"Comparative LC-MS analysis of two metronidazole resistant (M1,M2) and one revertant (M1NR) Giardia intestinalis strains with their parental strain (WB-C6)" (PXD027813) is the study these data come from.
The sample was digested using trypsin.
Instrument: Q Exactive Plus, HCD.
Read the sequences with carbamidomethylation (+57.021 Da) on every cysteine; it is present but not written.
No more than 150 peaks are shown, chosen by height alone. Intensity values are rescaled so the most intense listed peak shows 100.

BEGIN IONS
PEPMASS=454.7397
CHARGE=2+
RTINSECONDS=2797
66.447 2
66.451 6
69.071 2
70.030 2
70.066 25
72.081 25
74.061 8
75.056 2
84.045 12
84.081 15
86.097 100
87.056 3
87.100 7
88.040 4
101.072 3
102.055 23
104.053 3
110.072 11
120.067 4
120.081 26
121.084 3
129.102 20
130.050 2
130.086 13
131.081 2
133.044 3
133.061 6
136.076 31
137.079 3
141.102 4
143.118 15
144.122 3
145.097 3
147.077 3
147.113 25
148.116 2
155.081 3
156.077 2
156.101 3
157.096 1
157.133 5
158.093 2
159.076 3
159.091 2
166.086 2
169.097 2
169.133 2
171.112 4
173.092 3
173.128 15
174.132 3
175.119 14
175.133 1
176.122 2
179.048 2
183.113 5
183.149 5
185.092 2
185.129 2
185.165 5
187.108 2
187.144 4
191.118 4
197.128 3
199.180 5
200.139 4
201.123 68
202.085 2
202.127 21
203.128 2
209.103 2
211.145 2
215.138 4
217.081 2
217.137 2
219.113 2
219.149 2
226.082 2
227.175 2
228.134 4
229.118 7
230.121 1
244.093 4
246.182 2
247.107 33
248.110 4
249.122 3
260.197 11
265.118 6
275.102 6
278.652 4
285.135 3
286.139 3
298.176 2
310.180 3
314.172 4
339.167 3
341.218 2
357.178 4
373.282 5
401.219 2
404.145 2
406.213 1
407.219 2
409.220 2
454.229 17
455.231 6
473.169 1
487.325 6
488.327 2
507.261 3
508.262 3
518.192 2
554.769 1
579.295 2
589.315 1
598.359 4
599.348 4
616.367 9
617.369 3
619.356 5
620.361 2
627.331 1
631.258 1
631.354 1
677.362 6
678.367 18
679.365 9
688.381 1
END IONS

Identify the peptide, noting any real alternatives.
EYENLLK (prob. 0.98)

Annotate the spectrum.
| m/z | ion |
|---|---|
| 86.097 | imm(L/I) |
| 136.076 | imm(Y) |
| 147.113 | y1 |
| 102.055 | a1 |
| 129.102 | y1-H2O |
| 84.081 | imm(K-NH3) |
| 130.086 | y1-NH3 |
| 84.045 | imm(E-H2O) |
| 260.197 | y2 |
| 616.367 | y5 |
| 87.100 | imm(L/I) isotope |
| 487.325 | y4 |
| 275.102 | b2-H2O |
| 265.118 | a2 |
| 373.282 | y3 |
| 357.178 | internal-ENL |
| 598.359 | y5-H2O |
| 617.369 | y5 isotope |
| 87.056 | imm(N) |
| 137.079 | imm(Y) isotope |
| 339.167 | internal-ENL-H2O |
| 341.218 | internal-NLL |
| 148.116 | y1 isotope |
| 518.192 | b4-H2O |
| 488.327 | y4 isotope |
| 404.145 | b3-H2O |